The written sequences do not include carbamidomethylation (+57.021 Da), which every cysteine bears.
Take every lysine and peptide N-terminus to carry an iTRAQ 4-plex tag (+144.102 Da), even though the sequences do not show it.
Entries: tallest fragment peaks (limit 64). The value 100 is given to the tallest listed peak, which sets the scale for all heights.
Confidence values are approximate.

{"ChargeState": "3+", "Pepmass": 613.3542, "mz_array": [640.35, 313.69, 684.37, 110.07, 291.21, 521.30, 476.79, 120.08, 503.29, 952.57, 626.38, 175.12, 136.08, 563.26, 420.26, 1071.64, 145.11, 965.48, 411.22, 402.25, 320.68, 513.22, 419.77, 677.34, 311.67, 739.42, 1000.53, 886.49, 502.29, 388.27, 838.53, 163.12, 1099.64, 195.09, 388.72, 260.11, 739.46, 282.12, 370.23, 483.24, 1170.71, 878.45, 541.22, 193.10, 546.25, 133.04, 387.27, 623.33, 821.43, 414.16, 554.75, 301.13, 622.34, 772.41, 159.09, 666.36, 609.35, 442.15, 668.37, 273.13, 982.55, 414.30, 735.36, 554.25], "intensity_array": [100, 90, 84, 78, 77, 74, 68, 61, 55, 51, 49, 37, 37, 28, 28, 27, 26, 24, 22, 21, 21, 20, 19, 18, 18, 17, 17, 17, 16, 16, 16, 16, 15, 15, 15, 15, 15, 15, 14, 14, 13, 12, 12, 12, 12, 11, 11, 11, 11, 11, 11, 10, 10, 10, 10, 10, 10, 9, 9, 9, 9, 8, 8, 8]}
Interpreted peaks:
  110.07 Imm-H
  120.08 Imm-F
  145.11 intact tag
  175.12 y(1)
  311.67 y(5)-H2O 2+
  313.69 b(4) 2+
  320.68 y(5) 2+
  370.23 b(5) 2+
  402.25 y(3)
  414.30 b(2)
  419.77 b(6) 2+
  476.79 b(7) 2+
  503.29 y(4)
  609.35 b(4)-NH3
  622.34 y(5)-H2O
  623.33 y(5)-NH3
  626.38 b(4)
  640.35 y(5)
  739.42 y(6)
  739.46 b(5)
  838.53 b(6)
  886.49 y(7)
  952.57 b(7)
  1000.53 y(8)
  1071.64 a(8)
  1099.64 b(8)
Match: IRPDIVNFVHTNLR (0.99)
Error: -2.0 ppm
Explained intensity: 54%
Backbone bonds with an ion: 10 of 13
Species: Mus musculus
Precursor neutral mass: 1837.041 Da
Termini: one end was not made by the enzyme

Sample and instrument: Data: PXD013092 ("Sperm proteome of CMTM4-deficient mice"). The specimen is from Mus musculus. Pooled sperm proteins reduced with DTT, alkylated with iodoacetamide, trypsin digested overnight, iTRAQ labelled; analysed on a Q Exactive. Protease used: trypsin. Run on Q Exactive.